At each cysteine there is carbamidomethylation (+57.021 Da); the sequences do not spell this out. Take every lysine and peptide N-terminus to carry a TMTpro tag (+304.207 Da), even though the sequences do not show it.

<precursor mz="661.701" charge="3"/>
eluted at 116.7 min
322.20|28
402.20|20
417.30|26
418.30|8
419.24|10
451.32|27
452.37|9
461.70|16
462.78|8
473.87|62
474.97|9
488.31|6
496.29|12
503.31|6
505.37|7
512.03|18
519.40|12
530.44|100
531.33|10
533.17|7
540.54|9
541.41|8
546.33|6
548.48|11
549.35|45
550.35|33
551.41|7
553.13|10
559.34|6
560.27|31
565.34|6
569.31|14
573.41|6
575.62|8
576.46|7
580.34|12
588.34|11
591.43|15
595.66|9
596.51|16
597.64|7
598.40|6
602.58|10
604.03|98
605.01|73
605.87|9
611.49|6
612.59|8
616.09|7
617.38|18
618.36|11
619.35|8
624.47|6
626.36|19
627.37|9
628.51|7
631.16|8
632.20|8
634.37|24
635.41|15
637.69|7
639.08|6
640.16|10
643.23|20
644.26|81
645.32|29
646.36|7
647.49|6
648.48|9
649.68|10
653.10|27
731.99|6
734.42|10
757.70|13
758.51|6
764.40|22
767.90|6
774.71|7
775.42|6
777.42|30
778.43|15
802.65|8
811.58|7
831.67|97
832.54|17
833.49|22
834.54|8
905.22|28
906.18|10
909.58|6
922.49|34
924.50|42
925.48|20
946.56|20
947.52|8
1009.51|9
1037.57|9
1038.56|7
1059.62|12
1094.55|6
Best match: EGQDVLLFIDNIFR (90%)
Mods: only the fixed ones | Elemental formula: C85[13C]7H144N20[15N]2O26 | Explained intensity: 41% | Bonds covered: 8 of 13 | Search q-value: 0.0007 | Observed mass: 1982.081 Da | Peptide ends: one end was not made by the enzyme | Order not shown by the fragments: E1-D4, I9-D10, N11-I12
Assignments: 322.20 y2, 417.30 y3-18 or b5(2+), 473.87 b6(2+), 519.40 y8(2+), 530.44 b7(2+), 549.35 y4, 591.43 a3, 604.03 b8(2+), 734.42 b4, 777.42 y6, 778.43 y6 13C, 831.67 b12(2+), 833.49 b5, 834.54 b5 13C, 905.22 b13(2+), 924.50 y7, 925.48 y7 13C, 946.56 b6, 947.52 b6 13C, 1037.57 y8, 1038.56 y8 13C, 1059.62 b7

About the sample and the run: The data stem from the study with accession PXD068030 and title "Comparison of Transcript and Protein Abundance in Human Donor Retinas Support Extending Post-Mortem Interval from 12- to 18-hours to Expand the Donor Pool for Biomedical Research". The sample is from Homo sapiens. Sample conditions: material: retina (macular punch inferior to fovea); mixed in multiplex: post-mortem interval 12 h and 18 h, 7 donors; fraction: high pH fraction 31% acetonitrile. Protease for the digest: trypsin. Fragmentation by CID; spectra measured on Orbitrap Eclipse. Fragment masses are of low resolution, good to about 0.5 m/z.